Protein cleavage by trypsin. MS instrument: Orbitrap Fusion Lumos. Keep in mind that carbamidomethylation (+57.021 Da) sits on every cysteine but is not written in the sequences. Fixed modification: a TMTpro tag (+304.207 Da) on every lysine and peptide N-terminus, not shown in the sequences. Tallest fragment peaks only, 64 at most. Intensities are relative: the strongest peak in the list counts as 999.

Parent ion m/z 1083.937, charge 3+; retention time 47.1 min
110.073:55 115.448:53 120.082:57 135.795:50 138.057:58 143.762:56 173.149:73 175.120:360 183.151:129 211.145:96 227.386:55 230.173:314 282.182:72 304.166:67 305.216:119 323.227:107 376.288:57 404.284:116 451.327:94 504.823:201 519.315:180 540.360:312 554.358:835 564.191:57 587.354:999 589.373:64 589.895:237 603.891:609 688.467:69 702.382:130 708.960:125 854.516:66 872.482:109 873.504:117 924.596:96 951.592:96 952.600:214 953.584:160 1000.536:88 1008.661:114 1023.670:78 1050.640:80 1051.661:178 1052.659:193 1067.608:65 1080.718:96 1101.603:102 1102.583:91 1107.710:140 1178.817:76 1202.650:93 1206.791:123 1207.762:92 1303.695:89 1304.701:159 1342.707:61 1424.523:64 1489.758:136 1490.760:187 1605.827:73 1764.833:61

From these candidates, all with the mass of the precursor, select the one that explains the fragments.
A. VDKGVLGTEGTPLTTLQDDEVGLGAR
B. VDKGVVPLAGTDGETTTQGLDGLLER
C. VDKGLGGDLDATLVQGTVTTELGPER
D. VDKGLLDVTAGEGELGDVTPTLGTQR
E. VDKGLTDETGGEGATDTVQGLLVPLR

Candidate B. Matched b and y ions: 6 for A, 16 for B, 6 for C, 4 for D and 4 for E.

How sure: secure
Assigned peaks: 175.12 = y1, 183.15 = int PL-28, 211.15 = int PL, 282.18 = int PLA, 304.17 = y2, 305.22 = cleaved tag, 376.29 = a1, 404.28 = b1, 504.82 = b4(2+), 519.32 = b2, 554.36 = b5(2+), 587.35 = y5, 603.89 = b6(2+), 688.47 = int KGVV, 702.38 = y6, 708.96 = b8(2+), 872.48 = y8, 1101.60 = y10, 1107.71 = b5, 1202.65 = y11, 1303.70 = y12, 1489.76 = y14, 1490.76 = y14 isotope